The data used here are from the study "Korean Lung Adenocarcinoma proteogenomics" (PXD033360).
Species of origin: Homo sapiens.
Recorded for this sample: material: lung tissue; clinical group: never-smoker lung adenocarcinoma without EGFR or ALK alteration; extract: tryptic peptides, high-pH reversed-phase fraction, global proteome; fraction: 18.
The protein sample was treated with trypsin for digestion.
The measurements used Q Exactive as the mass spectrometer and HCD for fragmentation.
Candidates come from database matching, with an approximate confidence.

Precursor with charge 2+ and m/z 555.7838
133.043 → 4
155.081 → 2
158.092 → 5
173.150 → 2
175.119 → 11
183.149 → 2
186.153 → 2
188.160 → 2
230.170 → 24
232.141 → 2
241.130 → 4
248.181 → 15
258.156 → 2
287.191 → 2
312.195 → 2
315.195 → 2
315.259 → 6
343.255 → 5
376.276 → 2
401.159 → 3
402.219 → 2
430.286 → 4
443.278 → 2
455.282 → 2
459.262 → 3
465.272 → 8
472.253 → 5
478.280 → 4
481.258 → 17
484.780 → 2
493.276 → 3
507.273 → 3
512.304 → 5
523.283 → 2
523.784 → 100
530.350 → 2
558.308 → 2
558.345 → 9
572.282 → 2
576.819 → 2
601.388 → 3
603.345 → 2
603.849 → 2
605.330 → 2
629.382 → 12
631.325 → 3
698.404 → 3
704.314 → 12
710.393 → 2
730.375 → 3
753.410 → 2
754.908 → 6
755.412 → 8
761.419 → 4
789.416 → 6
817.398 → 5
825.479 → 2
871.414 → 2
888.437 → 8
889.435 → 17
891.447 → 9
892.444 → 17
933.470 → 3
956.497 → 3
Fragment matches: 523.78: precursor-CH4SO 2+; 230.17: whole tag; 704.31: y(6)-CH4SO; 629.38: b(4); 175.12: y(1); 558.35: b(3); 789.42: b(5); 315.26: a(1); 158.09: y(1)-NH3; 343.26: b(1); 430.29: b(2); 761.42: a(5); 133.04: Imm-C(cam); 601.39: a(4); 258.16: y(2)-CH4SO; 530.35: a(3)
Assignment: [+229.1629]-LSQAC[+57.0215]M[+15.9949]R
Assignment confidence: 0.90
Runners-up: n/a
Modifications: a TMT 6/10/11-plex tag on the N-terminus, carbamidomethylation on C5 and oxidation on M6 | Elemental formula: C41[13C]4H80N13[15N]O14S2 | Monoisotopic mass: 1109.5524 Da | Precursor mass error: +0.5 ppm | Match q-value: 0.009 | Source protein: 3-hydroxyisobutyryl-CoA hydrolase, mitochondrial (HIBCH, Q6NVY1) | Residues: 332-338 | Species: Homo sapiens | Measured neutral mass: 1109.553 Da | Order not fixed by the main ion series: none